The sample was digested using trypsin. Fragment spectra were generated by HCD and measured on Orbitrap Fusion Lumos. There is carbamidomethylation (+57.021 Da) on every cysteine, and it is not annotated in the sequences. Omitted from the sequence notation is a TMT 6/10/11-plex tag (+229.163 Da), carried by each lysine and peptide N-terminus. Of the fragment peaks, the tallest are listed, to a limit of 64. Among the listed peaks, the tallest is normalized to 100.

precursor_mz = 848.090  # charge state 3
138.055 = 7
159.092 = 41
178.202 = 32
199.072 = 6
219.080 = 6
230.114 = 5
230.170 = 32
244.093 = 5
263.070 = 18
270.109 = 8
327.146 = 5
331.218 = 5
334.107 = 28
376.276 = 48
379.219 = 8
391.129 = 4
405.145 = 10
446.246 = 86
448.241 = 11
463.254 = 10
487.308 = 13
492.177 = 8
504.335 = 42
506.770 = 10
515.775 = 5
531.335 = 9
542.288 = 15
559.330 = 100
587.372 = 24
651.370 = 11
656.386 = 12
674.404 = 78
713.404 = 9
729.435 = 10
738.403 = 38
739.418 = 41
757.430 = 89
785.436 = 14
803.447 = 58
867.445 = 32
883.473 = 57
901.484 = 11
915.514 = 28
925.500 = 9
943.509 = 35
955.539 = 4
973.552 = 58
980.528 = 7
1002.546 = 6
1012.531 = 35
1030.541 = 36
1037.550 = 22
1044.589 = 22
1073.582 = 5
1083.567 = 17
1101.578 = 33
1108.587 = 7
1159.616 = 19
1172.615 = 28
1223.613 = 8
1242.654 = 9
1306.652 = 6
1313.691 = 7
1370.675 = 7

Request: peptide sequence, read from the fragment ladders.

Precursor at m/z 848.090 and 3+, hence neutral mass 2541.248 Da.

Series: y; read from: C-terminus; start: water plus a proton (19.018):
y1 376.276: +357.258 = K(+229.16)
y2 504.335: +128.059 = Q
y3 651.370: +147.035 = M(+15.99)
y4 738.403: +87.033 = S
y5 867.445: +129.042 = E
y6 980.528: +113.083 = L/I
y7 1037.550: +57.022 = G
y8 1108.587: +71.037 = A
y9 1223.613: +115.026 = D
MH+ - last y ion: 1318.64 = an unread stretch

b series, read from the N-terminus, starting from a proton (1.007):
b1 331.218: +330.211 = T with the terminal +229.16
b2 446.246: +115.028 = D
b3 559.330: +113.084 = L/I
b4 656.386: +97.056 = P
b5 757.430: +101.044 = T
b6 943.509: +186.079 = W
b7 1030.541: +87.032 = S
b8 1101.578: +71.037 = A
b9 1172.615: +71.037 = A

b 1172.615 plus y 1223.613 differs from the neutral mass plus two protons by 147.03 = M(+15.99)

Sequence matched: TDLPTWSAAM[+15.9949]DAGLESM[+15.9949]QK (theoretical mass 2541.250 Da). Caveat: nothing in these steps tells L from I.

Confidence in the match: 99%
What each peak is:
- 159.092: imm W
- 219.080: internal AM[+15.9949]
- 230.114: internal SAA
- 230.170: intact tag
- 244.093: internal DAG
- 263.070: internal M[+15.9949]D
- 331.218: b1
- 334.107: internal AM[+15.9949]D
- 376.276: y1
- 391.129: internal M[+15.9949]DAG
- 405.145: internal AAM[+15.9949]D
- 446.246: b2
- 487.308: y2-NH3
- 492.177: internal ESM[+15.9949]Q
- 504.335: y2
- 531.335: a3
- 559.330: b3
- 587.372: y3-CH4SO
- 651.370: y3
- 656.386: b4
- 674.404: y4-CH4SO
- 729.435: a5
- 738.403: y4
- 739.418: b5-H2O
- 757.430: b5
- 803.447: y5-CH4SO
- 867.445: y5
- 915.514: a6
- 925.500: b6-H2O
- 943.509: b6
- 973.552: y7-CH4SO
- 980.528: y6
- 1002.546: a7
- 1012.531: b7-H2O
- 1030.541: b7
- 1037.550: y7
- 1044.589: y8-CH4SO
- 1073.582: a8
- 1083.567: b8-H2O
- 1101.578: b8
- 1108.587: y8
- 1159.616: y9-CH4SO
- 1172.615: b9
- 1223.613: y9
- 1306.652: y10-CH4SO
- 1370.675: b11-CH4SO